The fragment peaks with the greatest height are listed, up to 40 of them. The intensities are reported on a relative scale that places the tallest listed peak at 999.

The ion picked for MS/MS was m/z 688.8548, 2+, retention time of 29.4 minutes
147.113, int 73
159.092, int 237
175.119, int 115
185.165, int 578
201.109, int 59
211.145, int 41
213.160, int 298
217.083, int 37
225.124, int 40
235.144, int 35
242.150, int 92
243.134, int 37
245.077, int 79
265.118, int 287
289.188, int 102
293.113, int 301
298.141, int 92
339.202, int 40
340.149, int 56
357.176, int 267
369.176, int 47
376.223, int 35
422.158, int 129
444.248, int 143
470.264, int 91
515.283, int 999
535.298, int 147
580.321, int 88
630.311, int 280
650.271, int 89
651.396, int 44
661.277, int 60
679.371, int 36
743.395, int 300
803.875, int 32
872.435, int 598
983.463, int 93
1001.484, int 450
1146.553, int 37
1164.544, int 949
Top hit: LVYEELDPEAAK (almost certain, 99%)
Monoisotopic mass: 1375.6871 Da
Error: +5.8 ppm
Explained intensity: 76%
Bonds covered: 8 of 11
Order taken from the database: L1-V2, P8-E9
Annotated peaks:
ion	m/z
y1	147.113
y3	289.188
y5	515.283
y6	630.311
y7	743.395
y8	872.435
y9	1001.484
y10	1164.544
b2	213.160
b3	376.223
y9-H2O	983.463
a2	185.165
int EL-H2O	225.124
int EL	243.134
int YE-CO	265.118
int YE	293.113
int PEA	298.141
int PEAA	369.176
int YEE	422.158

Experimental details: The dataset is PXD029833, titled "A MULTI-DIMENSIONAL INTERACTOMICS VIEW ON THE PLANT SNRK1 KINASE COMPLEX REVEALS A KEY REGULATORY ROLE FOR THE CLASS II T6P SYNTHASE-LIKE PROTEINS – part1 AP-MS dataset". Species of origin: Arabidopsis thaliana. The study maps the protein interaction landscape of the plant SnRK1 kinase complex in Arabidopsis. This part holds affinity purification–mass spectrometry runs of GSrhino-tagged SnRK1 subunits and interactors, expressed in cell cultures or seedlings, with some experiments using DSP cross-linking or digitonin. Digested with trypsin.